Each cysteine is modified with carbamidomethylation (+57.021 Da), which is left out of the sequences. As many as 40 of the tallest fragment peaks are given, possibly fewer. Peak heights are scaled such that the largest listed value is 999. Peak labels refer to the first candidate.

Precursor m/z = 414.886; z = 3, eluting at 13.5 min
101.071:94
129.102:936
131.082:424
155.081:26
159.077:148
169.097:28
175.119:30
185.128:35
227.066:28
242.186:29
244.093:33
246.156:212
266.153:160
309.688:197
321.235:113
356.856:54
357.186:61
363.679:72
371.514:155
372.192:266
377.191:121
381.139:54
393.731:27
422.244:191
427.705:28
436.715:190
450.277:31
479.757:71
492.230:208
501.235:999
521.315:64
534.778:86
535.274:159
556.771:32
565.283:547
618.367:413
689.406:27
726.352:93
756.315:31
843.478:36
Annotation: 175.12 = y1 | 246.16 = y2 | 266.15 = y4++ | 372.19 = y6++ | 436.72 = y7++ | 501.24 = y8++ | 565.28 = y9++ | 377.19 = y9+++ | 242.19 = b2 | 357.19 = y3-H2O | 726.35 = y6-NH3 | 363.68 = y6-NH3++ | 427.71 = y7-H2O++ | 492.23 = y8-H2O++ | 556.77 = y9-NH3++
Candidate: LKEEPDREAR
Chance of being right: 99%
PTMs: none | Formula: C51H87N17O19 | Theoretical neutral mass: 1241.6364 Da | Explained intensity: 47% | Backbone bonds with an ion: 7 of 9 | From protein: DNA (cytosine-5)-methyltransferase 1 (DNMT1, P26358) | Location: 258-267 | Observed mass: 1241.636 Da | Stretches of unproven order: P5-D6, R7-E8

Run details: Material from Homo sapiens was analysed. The sample: extract: whole proteome; method: triplex SILAC (light/medium/heavy), basic reversed-phase fractionation, Q Exactive; silac mix: light DMSO, medium lenalidomide 1 uM, heavy lenalidomide 10 uM; fraction: 01. Cleaved with trypsin. For these spectra the fragmentation method was HCD.